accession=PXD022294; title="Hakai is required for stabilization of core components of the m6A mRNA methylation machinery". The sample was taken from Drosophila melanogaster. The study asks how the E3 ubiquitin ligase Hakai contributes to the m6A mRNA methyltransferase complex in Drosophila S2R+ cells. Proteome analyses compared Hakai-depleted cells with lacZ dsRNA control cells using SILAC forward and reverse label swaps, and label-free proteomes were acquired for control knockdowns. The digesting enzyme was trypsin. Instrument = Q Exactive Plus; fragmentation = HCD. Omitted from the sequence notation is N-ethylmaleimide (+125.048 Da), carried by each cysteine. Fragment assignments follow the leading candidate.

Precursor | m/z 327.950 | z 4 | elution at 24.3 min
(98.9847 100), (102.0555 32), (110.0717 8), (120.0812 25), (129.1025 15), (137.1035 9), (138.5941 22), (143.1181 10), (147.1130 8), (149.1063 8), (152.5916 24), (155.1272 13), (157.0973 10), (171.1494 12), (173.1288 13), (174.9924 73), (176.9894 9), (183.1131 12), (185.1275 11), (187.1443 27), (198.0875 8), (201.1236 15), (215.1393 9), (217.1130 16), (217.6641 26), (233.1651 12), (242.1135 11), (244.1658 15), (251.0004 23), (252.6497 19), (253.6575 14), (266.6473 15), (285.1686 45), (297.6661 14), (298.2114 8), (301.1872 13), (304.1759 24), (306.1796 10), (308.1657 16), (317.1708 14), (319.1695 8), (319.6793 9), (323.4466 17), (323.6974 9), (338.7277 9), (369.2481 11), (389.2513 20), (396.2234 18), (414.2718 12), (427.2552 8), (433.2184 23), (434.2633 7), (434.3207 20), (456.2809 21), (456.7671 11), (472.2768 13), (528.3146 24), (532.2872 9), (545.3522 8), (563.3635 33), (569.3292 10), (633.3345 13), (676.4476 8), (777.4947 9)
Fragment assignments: 155.13 y1 +K[+8.0142], 434.32 y3 +LR[+10.0083], 217.66 y3^2, 563.36 y4 +E, 676.45 y5 +I, 338.73 y5^2, 777.49 y6 +T, 389.25 y6^2, 304.18 b2 +R[+10.0083]H, 152.59 b2^2, 433.22 b3 +E, 217.11 b3^2, 532.29 b4 +V, 266.65 b4^2, 633.33 b5 +T, 317.17 b5^2, 545.35 y4-H2O, 308.17 b5-H2O^2, 323.45 p-H2O^4, 102.06 E immonium, 110.07 H immonium, 323.70 p-H2O^4+i
Candidate: R[+10.0083]HEVTIELR[+10.0083]K[+8.0142] (prob. 0.99)
Modified residues: a heavy SILAC label on R1, a heavy SILAC label on R9 and a heavy SILAC label on K10
Calculated mass: 1307.7668 Da
Explained intensity: 33%
Bonds covered: 7 of 9
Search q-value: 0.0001
Source protein: Importin subunit alpha (Pen, P52295)
Location: 27-36
Measured neutral mass: 1307.771 Da
Order not shown by the fragments: R1-H2, L8-R9